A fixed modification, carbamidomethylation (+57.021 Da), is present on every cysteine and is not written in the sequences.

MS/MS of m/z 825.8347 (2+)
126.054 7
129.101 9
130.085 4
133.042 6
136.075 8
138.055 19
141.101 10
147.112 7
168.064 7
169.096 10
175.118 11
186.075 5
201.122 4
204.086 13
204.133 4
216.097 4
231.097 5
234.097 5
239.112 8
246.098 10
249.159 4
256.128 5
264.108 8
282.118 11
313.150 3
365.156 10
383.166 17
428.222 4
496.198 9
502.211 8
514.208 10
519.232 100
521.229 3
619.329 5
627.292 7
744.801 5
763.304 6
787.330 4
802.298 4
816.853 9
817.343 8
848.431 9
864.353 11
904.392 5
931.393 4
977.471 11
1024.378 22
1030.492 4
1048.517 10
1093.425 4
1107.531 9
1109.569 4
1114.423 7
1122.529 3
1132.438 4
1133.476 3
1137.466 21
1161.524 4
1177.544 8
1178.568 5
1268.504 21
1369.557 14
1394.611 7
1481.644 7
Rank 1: GSHTMLCTEDPCSR (99%)
Elemental formula: C63H103N21O25S3
Monoisotopic mass: 1649.6596 Da
Precursor error: -2.9 ppm
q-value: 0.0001
Source protein: Desmoglein-3 (DSG3, P32926)
Location: 984-997
Taxon: Homo sapiens
Measured neutral mass: 1649.655 Da
Residues the ladder does not order: G1-H3, E9-D10, P11-S13
Identified fragments:
  175.118 y(1)+
  519.232 y(4)+
  763.304 y(6)+
  864.353 y(7)+
  1024.378 y(8)+
  1137.466 y(9)+
  1268.504 y(10)+
  1369.557 y(11)+
  282.118 b(3)+
  383.166 b(4)+
  514.208 b(5)+
  627.292 b(6)+
  787.330 b(7)+
  1132.438 b(10)+
  502.211 y(4)-NH3+
  744.801 y(12)-H2O++
  264.108 b(3)-H2O+
  365.156 b(4)-H2O+
  496.198 b(5)-H2O+
  1114.423 b(10)-H2O+
  231.097 internal-TE
  239.112 internal-HT
  133.042 immonium C(cam)

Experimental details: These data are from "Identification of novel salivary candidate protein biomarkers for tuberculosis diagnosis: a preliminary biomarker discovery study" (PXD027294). Biological source: Homo sapiens. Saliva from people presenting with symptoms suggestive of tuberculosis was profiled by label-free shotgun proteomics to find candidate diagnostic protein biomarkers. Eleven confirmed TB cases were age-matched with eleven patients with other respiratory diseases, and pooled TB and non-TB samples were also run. Sample details: material: saliva. Digestion: trypsin. MS2 spectra: HCD, acquired on Q Exactive.